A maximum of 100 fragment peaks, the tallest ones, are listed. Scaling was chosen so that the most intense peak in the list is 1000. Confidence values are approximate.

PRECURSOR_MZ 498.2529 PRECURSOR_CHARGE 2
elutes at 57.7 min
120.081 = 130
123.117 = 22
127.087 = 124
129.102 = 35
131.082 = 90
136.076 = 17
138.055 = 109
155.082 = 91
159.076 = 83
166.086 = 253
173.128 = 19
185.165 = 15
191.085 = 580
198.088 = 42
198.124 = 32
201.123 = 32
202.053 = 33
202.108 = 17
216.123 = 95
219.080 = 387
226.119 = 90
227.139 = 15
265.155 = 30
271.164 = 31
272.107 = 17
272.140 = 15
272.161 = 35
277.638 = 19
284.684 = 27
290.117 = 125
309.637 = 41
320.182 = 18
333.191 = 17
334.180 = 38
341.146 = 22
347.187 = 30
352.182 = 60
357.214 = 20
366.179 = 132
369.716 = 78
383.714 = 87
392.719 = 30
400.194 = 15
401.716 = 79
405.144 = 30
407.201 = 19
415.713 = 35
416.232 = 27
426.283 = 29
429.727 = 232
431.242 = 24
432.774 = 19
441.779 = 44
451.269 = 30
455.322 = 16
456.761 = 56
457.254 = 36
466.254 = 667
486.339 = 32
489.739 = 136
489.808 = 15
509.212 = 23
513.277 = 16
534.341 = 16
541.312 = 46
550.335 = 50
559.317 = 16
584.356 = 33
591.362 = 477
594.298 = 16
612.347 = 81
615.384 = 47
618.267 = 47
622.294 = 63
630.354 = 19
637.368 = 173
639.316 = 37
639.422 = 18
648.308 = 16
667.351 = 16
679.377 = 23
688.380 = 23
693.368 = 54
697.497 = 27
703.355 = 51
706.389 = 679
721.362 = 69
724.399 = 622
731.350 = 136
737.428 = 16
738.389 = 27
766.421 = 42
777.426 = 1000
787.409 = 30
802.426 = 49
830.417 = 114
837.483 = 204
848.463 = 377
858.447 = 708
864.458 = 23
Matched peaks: 166.086 (y1 +F) | 265.155 (y2 +V) | 534.341 (y4 +RL) | 591.362 (y5 +G) | 706.389 (y6 +D) | 777.426 (y7 +A) | 848.463 (y8 +A) | 219.080 (b2 +M(ox)A) | 290.117 (b3 +A) | 405.144 (b4 +D) | 618.267 (b6 +GR) | 309.637 (b6^2+) | 731.350 (b7 +L) | 366.179 (b7^2+) | 830.417 (b8 +V) | 415.713 (b8^2+) | 688.380 (y6-H2O) | 155.082 (b2-CH4SO) | 226.119 (b3-CH4SO) | 272.107 (b3-H2O) | 341.146 (b4-CH4SO) | 667.351 (b7-CH4SO) | 766.421 (b8-CH4SO) | 407.201 (b8-NH3^2+) | 191.085 (a2) | 703.355 (a7) | 802.426 (a8) | 466.254 (precursor-CH4SO^2+) | 489.739 (precursor-NH3^2+) | 400.194 (int. ADGR) | 426.283 (int. GRLV) | 120.081 (immonium F)
Candidates:
1) M(ox)AADGRLVF [99%]
Modified residues: oxidation on M1 | Molecular formula: C43H70N12O13S | Calculated monoisotopic mass: 994.4906 Da | Precursor error: +0.6 ppm | Matched intensity: 57% | Backbone bonds with an ion: 8 of 8 | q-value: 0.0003 | Protein: WD repeat-containing protein 36 (WDR36, Q8NI36) | Organism: Homo sapiens

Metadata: Organism(s): Homo sapiens. Experimental condition: extract: HLA-I bound peptides (immunoprecipitation). Enzyme: none (no digestion step). Run on Orbitrap Fusion Lumos, fragmented with HCD.